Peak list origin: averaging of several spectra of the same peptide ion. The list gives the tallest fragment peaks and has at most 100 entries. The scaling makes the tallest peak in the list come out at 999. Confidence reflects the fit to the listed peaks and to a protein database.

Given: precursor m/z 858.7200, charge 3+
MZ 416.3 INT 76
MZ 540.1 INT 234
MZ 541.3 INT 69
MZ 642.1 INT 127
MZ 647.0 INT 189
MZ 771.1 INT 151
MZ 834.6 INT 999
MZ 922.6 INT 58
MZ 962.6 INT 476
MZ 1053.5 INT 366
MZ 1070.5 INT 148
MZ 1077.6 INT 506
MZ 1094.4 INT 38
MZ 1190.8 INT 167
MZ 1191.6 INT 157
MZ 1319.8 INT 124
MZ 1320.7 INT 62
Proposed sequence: S[Phospho]SDDEVREEKELDLSSNDVVTK
Match confidence: outside chance
Competing matches: SS[Phospho]DDEVREEKELDLSSNDVVTK [outside chance]
The fragments leave the site open.
Marked peaks for the first candidate: 962.6 y9, 1077.6 y10, 1190.8 y11, 1319.8 y12, 416.3 y8-H2O++, 922.6 y16-H2O++, 1191.6 y11 isotope, 1320.7 y12 isotope

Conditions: The origin of the sample is Zea mays. Tandem mass spectra were obtained by HCD. Fragments were measured at unit resolution, so match them within 0.5 m/z.